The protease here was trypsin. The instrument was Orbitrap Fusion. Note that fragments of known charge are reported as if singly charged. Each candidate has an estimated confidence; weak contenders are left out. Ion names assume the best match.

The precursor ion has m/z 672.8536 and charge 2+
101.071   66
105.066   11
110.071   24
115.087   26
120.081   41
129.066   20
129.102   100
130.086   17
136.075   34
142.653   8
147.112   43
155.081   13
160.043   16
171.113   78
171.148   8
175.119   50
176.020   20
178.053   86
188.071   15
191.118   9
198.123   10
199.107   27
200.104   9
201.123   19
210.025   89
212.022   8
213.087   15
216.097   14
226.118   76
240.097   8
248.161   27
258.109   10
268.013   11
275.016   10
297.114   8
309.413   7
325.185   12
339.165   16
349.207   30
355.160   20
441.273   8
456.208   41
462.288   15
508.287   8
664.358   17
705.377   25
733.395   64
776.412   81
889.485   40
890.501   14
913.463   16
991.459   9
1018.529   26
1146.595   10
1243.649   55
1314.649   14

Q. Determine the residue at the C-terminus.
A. Lysine, i.e. K.

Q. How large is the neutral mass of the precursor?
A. 1343.693 Da, where the mass equals 2 times (m/z − 1.00728).

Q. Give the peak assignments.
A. 147.112 = y1 +K, 248.161 = y2 +T, 349.207 = y3 +T, 462.288 = y4 +L, 705.377 = y6 +NE, 776.412 = y7 +A, 1018.529 = y9 +EI, 1146.595 = y10 +Q, 1243.649 = y11 +P, 199.107 = b2 +TP, 456.208 = b4 +QE, 129.102 = y1-H2O, 130.086 = y1-NH3, 171.113 = a2, 355.160 = internal PQE, 101.071 = Imm-Q

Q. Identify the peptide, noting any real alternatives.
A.
- TPQEIANELTTK, confident

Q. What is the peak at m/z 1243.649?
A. m/z: 1243.649 | Ion: y11 | Description: the last 11 residues (PQEIANELTTK), charge 1+

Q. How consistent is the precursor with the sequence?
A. That is an error of -0.5 ppm, since the calculated m/z is 672.8539.

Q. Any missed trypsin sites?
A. Missed sites: 0.